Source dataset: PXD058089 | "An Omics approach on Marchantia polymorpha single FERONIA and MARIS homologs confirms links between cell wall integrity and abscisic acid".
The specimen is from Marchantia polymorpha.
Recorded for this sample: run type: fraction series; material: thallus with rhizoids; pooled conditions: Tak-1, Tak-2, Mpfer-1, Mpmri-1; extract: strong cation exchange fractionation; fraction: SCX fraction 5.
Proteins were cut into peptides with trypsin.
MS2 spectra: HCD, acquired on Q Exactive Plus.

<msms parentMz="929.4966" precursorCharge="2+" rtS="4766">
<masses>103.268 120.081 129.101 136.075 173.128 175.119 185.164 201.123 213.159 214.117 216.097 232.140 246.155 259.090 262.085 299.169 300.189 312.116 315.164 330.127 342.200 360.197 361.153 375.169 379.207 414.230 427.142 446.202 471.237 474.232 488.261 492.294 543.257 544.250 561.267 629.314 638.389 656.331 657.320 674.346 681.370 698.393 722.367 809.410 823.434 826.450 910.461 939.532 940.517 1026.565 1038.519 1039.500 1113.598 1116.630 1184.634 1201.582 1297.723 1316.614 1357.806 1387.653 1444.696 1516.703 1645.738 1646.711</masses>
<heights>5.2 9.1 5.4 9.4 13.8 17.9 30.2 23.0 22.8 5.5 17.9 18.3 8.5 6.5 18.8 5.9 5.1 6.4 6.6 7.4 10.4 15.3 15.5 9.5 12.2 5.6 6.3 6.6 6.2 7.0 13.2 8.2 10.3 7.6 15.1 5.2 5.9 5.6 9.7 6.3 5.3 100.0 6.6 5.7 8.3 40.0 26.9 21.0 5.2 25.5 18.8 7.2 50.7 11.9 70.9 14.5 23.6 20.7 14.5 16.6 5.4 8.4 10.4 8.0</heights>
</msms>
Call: TVVNM[Oxidation]IASSIQPIQNAR (prob. 99%)
Modified residues: oxidation on M5; Molecular formula: C78H136N24O26S; Calculated monoisotopic mass: 1856.9778 Da; Matched intensity: 56%; Cleavages seen: 14 of 16; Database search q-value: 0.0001; Taxon: Marchantia polymorpha; Neutral mass: 1856.979 Da; Order taken from the database: T1-V2, P12-I13
Fragment annotation:
y6	698.39
y11	1184.63
y10	1113.60
y7	826.45
y9	1026.57
y12	1297.72
b2	201.12
y8	939.53
int(NM[Oxidation])	262.09
y1	175.12
int(VNM[Oxidation])	361.15
y3	360.20
b5	561.27
a2	173.13
y4	488.26
b5-H2O	543.26
b6-NH3	657.32
int(NM[Oxidation]I)	375.17
y2	246.16
int(NM[Oxidation]IA)	446.20
b6	674.35
b4	414.23
int(VN)	214.12
y6-NH3	681.37
b3	300.19
Looks chimeric with: LVEEADYQSTTELFGR, 2+, precursor 929.45. Ions: b2 213.16, y2 232.14, b3 342.20, y3 379.21, y4 492.29, y8 910.46, y9 1038.52, y10 1201.58, y11 1316.61, y12 1387.65, y14 1645.74